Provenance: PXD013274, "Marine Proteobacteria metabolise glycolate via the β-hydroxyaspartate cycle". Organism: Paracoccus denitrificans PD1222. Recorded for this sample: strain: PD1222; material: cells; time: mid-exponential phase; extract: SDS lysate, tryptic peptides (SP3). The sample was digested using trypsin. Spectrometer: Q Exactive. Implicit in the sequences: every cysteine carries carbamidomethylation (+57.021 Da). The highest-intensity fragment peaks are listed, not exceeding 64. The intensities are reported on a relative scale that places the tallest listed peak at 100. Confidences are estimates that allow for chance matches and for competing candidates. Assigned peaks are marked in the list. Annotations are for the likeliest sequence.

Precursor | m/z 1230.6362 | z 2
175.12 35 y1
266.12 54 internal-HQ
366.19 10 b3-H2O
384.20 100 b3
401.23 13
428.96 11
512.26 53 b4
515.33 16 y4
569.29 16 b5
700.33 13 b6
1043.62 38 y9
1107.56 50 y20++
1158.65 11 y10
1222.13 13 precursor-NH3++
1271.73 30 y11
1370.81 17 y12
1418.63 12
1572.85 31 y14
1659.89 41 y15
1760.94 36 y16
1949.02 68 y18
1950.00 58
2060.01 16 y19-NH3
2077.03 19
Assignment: FVHQGMTSSDVLDTTLNVQLVR
Assignment confidence: near certain
PTMs: none
Formula: C106H174N30O35S
Mass error: +4.1 ppm
Intensity explained: 85%
Cleavages seen: 13 of 21
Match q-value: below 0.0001
Residues whose order the peaks leave open: F1-V2, S9-D10, T14-V18, Q19-V21